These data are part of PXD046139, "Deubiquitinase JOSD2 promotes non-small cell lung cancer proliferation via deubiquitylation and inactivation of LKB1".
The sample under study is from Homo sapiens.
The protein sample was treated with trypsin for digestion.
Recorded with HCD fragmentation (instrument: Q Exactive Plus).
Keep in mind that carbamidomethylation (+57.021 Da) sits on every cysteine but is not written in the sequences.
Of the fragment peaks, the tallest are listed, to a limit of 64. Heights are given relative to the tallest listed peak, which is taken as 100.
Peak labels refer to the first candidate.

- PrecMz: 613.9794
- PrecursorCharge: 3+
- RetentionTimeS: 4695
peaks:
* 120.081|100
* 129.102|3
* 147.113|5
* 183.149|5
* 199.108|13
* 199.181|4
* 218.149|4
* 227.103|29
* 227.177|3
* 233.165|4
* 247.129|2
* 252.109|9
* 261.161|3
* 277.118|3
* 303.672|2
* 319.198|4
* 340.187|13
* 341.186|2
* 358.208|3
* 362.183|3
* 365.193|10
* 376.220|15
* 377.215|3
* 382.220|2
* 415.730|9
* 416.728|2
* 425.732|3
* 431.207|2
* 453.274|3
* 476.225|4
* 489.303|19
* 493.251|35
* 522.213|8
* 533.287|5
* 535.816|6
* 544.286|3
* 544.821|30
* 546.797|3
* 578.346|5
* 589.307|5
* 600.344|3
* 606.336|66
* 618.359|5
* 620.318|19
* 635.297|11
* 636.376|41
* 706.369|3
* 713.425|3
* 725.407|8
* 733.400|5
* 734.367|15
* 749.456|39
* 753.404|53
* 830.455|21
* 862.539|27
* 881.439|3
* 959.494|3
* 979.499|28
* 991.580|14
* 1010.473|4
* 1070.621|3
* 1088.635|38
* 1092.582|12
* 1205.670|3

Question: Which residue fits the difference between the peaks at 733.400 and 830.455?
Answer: Taking the difference yields 97.055, in agreement with proline (P), residue mass 97.053.

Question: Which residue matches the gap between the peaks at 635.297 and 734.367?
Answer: The residue mass of valine (V) is 99.068, which matches the gap of 99.070.

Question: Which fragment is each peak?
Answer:
533.287  y4
620.318  y5
733.400  y6
830.455  y7
415.730  y7++
959.494  y8
362.183  b3
522.213  b4
635.297  b5
734.367  b6
881.439  b7
1010.473  b8
706.369  a6
340.187  internal EPL
120.081  imm(F)

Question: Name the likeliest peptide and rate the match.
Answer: (-17.03)-QHLCLVFEPLSMNLR
Posterior probability: 0.99
Competing matches: none

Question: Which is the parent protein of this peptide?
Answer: Serine/threonine-protein kinase PRP4 homolog (PRP4K, Q13523), residues 761 to 775.

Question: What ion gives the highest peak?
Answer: The m/z 120.081 peak is imm(F), meaning the immonium ion of phenylalanine.